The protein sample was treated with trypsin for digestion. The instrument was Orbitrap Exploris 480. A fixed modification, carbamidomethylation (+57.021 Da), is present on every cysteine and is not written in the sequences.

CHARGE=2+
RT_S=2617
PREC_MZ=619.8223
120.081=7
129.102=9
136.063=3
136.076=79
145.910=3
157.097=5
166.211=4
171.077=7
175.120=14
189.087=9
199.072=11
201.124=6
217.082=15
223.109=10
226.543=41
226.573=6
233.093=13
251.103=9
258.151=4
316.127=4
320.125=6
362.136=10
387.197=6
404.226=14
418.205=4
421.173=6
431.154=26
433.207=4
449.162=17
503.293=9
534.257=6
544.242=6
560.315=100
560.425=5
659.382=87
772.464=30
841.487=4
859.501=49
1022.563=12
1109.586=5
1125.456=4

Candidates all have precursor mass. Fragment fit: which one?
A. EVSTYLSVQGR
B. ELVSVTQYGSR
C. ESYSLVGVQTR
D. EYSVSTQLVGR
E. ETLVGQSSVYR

Answer: C, ESYSLVGVQTR. The matched b and y ions number 3 for A, 2 for B, 10 for C, 3 for D and 2 for E.

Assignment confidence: 99%
Identified fragments:
- int VG-28, 129.102
- immonium Y, 136.076
- int VG, 157.097
- y1, 175.120
- a2, 189.087
- b2-18, 199.072
- int SL, 201.124
- b2, 217.082
- int SY-28, 223.109
- int SY-18, 233.093
- int SY, 251.103
- b3-18, 362.136
- y3-17, 387.197
- y3, 404.226
- b4-18, 449.162
- y4, 503.293
- y5, 560.315
- y6, 659.382
- y7, 772.464
- y8-18, 841.487
- y8, 859.501
- y9, 1022.563
- y10, 1109.586